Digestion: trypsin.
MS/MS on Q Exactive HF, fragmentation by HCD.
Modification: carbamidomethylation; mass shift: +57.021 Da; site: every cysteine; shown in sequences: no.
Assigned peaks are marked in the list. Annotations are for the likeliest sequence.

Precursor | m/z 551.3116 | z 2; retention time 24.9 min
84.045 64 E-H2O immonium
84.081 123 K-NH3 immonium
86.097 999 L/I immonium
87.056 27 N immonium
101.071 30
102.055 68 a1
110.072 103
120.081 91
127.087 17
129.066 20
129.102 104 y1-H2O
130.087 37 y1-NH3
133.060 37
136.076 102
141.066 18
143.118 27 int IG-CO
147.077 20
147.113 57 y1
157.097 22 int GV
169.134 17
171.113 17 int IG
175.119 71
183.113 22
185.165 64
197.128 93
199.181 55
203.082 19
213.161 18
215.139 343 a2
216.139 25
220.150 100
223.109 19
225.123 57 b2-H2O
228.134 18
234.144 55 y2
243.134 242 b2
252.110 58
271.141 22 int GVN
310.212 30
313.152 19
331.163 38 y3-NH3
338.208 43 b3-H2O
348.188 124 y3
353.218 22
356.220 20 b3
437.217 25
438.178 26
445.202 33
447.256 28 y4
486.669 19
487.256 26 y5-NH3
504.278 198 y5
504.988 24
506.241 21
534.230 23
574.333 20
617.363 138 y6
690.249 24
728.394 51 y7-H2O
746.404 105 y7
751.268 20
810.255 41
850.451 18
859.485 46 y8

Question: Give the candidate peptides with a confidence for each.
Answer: ELIEIGVNSK
Match confidence: firm, 99%

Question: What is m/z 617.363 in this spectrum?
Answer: Assignment for m/z 617.363: y6, i.e. the last 6 residues (IGVNSK), charge 1+.

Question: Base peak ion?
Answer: m/z 86.097 corresponds to L/I immonium, i.e. the immonium ion of leucine or isoleucine.